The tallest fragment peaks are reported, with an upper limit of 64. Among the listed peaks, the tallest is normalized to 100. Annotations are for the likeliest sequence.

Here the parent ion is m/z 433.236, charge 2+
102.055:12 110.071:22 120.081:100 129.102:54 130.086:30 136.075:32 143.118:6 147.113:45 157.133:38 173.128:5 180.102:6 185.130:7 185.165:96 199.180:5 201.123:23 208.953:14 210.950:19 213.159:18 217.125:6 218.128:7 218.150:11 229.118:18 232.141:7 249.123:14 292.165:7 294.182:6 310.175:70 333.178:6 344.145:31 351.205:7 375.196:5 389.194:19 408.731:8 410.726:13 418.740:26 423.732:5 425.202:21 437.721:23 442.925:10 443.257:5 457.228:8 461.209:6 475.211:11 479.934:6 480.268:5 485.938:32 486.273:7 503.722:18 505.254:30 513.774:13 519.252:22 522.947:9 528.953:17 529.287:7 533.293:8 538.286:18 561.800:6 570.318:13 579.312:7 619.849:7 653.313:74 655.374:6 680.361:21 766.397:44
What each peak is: 129.10: y1-H2O+, 130.09: y1-NH3+, 136.08: immonium Y, 147.11: y1+, 185.17: a2+, 213.16: b2+, 292.17: y2-H2O+, 310.18: y2+, 344.15: internal DID, 425.20: y3+, 457.23: internal LDID, 538.29: y4+, 653.31: y5+, 766.40: y6+
Top hit: VLDIDYK
Match confidence: very strong, 99%
Mods: none
Formula: C40H64N8O13
Theoretical neutral mass: 864.4593 Da
Explained intensity: 44%
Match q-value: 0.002
Protein: Phosphatidylinositol 4-kinase alpha (PI4KA, P42356)
Species: Homo sapiens
Measured neutral mass: 864.457 Da
Specificity: one end was not made by the enzyme
Order not fixed by the main ion series: none

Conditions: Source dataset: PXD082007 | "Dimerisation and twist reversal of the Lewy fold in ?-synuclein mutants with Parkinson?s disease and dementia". The sample material stems from Homo sapiens. Sample details: material: brain; extract: sarkosyl-insoluble fraction; method: label-free LC-MS/MS, Q Exactive Plus. The protease used was trypsin. Peptide fragmentation: HCD.